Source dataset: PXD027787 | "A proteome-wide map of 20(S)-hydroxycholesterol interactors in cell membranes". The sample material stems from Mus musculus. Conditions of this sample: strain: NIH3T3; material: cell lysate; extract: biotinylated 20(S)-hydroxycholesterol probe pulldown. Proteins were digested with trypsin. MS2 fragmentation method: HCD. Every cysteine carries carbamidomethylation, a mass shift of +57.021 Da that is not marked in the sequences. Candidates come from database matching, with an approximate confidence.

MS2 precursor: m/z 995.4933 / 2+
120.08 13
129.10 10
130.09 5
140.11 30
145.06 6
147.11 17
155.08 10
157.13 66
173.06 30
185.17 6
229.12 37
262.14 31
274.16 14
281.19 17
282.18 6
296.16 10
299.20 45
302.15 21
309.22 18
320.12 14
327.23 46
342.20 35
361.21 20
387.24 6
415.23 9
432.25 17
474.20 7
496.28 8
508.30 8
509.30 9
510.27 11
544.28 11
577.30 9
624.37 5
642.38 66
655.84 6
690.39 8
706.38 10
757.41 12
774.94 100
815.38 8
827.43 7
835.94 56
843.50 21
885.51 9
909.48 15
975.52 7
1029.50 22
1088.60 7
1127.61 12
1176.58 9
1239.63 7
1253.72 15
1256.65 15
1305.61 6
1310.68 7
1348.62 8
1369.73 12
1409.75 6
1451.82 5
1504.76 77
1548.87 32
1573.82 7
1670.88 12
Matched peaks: 147.11 -> y1, 262.14 -> y2, 361.21 -> y3, 432.25 -> y4, 642.38 -> y6, 757.41 -> y7, 885.51 -> y8, 1127.61 -> y10, 1256.65 -> y11, 1369.73 -> y12, 1573.82 -> y14, 1670.88 -> y15, 835.94 -> y15²⁺, 909.48 -> y16²⁺, 173.06 -> b1, 320.12 -> b2, 474.20 -> b4, 1348.62 -> b11, 129.10 -> y1-H2O, 130.09 -> y1-NH3, 624.37 -> y6-H2O, 1239.63 -> y11-NH3, 827.43 -> y15-NH3²⁺, 145.06 -> a1, 282.18 -> int(PLA), 302.15 -> int(FPG), 415.23 -> int(PGFL), 496.28 -> int(PLAVD), 544.28 -> int(PGFLE), 120.08 -> Imm-F
Rank 1: [Carbamyl]-EFPGFLENQKDPLAVDK, probable, 90%
Formula: C90H136N22O29
Precursor error: -6.2 ppm
Matched intensity: 39%
Cleavages seen: 14 of 16
Precursor neutral mass: 1988.972 Da